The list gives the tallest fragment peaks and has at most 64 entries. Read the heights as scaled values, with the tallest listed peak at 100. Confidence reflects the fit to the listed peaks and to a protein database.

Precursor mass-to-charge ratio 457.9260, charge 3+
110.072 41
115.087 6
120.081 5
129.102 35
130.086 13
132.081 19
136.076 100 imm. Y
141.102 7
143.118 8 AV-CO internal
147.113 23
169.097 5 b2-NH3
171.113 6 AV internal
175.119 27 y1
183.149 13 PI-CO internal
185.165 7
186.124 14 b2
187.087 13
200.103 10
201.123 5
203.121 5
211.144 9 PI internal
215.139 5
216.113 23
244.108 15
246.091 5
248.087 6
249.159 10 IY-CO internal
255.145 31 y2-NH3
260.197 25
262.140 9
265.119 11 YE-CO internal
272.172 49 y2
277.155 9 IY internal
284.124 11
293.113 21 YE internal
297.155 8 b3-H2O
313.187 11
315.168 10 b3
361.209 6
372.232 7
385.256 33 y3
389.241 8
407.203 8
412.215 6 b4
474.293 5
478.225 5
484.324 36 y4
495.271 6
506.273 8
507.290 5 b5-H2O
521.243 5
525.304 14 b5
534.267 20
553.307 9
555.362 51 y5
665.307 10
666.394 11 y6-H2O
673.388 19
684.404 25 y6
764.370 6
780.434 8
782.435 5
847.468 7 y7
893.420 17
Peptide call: GKEPIYEAVIPR (confident)
Modifications: none
Precursor error: +0.3 ppm
Backbone bonds with an ion: 10 of 11
Precursor neutral mass: 1370.756 Da

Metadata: The study covers Spodoptera frugiperda and Trichoplusia ni. Digestion: trypsin. Where isotope peaks gave a fragment's charge, it was converted to its singly charged m/z.